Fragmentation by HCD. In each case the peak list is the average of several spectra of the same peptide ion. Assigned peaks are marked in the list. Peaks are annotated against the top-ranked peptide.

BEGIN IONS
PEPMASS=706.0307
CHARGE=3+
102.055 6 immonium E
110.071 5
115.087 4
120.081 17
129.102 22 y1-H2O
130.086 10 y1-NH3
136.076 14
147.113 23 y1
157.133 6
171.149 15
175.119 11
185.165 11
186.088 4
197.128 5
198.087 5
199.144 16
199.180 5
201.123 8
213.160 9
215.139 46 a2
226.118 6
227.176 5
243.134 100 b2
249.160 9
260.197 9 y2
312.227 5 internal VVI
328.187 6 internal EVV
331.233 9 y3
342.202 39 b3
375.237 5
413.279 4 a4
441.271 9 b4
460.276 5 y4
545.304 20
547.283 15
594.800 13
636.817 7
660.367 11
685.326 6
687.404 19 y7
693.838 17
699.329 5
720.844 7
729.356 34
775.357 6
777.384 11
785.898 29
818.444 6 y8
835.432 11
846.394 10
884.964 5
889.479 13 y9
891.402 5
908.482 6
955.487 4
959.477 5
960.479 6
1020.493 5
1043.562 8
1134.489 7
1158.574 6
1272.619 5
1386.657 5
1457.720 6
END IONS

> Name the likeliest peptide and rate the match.
IEVVIANNDAM(+57.02)AMGAVEALK (85%); or IEVVIANND(+57.02)AMAMGAVEALK (10%)

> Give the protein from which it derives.
D-galactose/methyl-galactoside binding periplasmic protein MglB (mglB, P0AEE5), residues 227 to 246.

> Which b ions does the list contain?
b2, b3 and b4.

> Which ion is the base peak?
m/z 243.134 is b2: the first 2 residues (IE), charge 1+.